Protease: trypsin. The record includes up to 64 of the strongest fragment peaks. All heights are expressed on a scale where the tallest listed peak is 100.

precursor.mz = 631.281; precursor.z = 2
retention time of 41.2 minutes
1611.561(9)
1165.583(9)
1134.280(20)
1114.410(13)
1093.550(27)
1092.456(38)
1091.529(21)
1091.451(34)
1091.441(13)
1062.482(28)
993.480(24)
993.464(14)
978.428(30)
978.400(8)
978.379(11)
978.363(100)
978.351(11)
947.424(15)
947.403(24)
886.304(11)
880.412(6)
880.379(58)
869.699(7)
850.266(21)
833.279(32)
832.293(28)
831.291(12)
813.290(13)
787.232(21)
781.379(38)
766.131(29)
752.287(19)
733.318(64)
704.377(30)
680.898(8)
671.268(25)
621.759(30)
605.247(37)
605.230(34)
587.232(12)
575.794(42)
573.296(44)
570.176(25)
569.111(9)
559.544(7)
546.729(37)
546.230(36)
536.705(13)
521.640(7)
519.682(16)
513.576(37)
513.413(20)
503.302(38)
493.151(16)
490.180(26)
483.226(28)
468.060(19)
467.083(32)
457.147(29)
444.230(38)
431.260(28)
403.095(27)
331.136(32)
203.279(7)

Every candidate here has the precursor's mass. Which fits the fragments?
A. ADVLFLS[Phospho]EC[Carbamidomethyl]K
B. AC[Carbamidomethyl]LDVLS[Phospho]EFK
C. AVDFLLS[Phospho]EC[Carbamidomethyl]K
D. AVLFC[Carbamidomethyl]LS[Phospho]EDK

Which one? D, AVLFC[Carbamidomethyl]LS[Phospho]EDK.

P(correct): 99%
Marked peaks: 431.26: b4 | 546.23: y8^2 | 546.73: y8^2 iso1 | 573.30: b5-H2O | 671.27: y5 | 704.38: b6 | 733.32: y6-H3PO4 | 813.29: y6-H2O | 831.29: y6 | 880.38: y7-H3PO4 | 978.36: y7 | 993.46: y8-H3PO4 | 1091.45: y8 | 1092.46: y8 iso1